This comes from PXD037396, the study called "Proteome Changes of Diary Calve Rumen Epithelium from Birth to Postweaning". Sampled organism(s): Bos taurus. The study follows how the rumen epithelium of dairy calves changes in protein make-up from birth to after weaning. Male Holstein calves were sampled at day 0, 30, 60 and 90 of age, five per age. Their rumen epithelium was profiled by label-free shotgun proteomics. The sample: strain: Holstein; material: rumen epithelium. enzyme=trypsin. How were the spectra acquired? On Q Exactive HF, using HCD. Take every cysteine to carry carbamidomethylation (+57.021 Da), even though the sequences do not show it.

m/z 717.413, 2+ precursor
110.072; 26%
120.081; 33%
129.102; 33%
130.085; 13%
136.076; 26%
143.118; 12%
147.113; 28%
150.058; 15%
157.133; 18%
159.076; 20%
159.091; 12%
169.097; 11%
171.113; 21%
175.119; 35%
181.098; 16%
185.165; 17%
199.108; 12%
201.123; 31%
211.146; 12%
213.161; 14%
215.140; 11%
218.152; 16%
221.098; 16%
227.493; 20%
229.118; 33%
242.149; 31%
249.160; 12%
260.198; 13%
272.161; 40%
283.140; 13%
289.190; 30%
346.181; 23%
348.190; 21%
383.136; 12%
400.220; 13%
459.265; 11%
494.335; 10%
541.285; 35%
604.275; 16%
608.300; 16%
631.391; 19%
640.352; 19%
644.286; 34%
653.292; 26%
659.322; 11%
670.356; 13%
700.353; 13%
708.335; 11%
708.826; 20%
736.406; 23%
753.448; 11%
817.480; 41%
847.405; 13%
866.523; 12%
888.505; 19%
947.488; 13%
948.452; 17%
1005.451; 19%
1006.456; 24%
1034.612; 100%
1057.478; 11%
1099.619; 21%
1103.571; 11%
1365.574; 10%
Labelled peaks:
  147.113 y1 +K
  218.152 y2 +A
  541.285 y4 +HW
  640.352 y5 +V
  753.448 y6 +L
  866.523 y7 +L
  1034.612 y9 +PA
  159.076 b2 +TG
  272.161 b3 +L
  400.220 b4 +Q
  129.102 y1-H2O
  130.085 y1-NH3
  201.123 y2-NH3
  736.406 y6-NH3
  494.335 internal-PALLV
  631.391 internal-PALLVH
  110.072 Imm-H
  159.091 Imm-W
Top hit: TGLQPALLVHWAK - very strong, 99%
Modifications: none
Theoretical neutral mass: 1432.8191 Da
From protein: E3 SUMO-protein ligase RanBP2 (RANBP2, A0A3Q1LLS4)
Protein positions: 650-662